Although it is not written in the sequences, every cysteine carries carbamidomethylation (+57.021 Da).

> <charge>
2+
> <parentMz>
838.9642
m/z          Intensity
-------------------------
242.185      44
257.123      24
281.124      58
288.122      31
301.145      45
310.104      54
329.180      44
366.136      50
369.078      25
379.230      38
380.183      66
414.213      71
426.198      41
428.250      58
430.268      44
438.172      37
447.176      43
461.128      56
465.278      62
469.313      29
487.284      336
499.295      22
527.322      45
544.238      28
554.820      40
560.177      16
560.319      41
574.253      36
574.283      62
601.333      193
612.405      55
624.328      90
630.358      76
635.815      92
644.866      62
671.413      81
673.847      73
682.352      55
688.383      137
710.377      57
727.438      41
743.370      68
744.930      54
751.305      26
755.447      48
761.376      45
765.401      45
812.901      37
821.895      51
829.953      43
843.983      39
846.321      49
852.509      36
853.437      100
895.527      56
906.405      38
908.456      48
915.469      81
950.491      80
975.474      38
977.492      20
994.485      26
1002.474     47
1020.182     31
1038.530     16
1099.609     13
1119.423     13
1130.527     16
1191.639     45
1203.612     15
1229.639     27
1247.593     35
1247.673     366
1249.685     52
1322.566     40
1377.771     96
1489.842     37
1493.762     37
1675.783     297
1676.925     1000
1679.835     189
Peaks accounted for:
- 430.268: b4
- 487.284: y5
- 527.322: b5
- 601.333: y6
- 624.328: y12^2+
- 688.383: y13^2+
- 727.438: b7
- 744.930: y14^2+
- 829.953: precursor-H2O^2+
- 895.527: b9-H2O
- 950.491: y9
- 1229.639: y12-H2O
- 1247.673: y12
- 1676.925: precursor
Top candidate: TSLKPISVSYNPATAK (90%)
Elemental formula: C75H125N19O24
Monoisotopic mass: 1675.9145 Da
Precursor error: -0.4 ppm
Backbone bonds with an ion: 7 of 15
From protein: Carbonic anhydrase 1 (CA1, P00915)
Organism: Homo sapiens
Observed mass: 1675.914 Da

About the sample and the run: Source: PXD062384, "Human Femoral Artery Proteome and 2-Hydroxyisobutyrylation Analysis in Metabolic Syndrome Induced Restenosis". Biological source: Homo sapiens. For digestion, trypsin was used. These spectra were measured on timsTOF Pro. Fragment m/z values are singly charged equivalents where a charge could be assigned, and as recorded otherwise.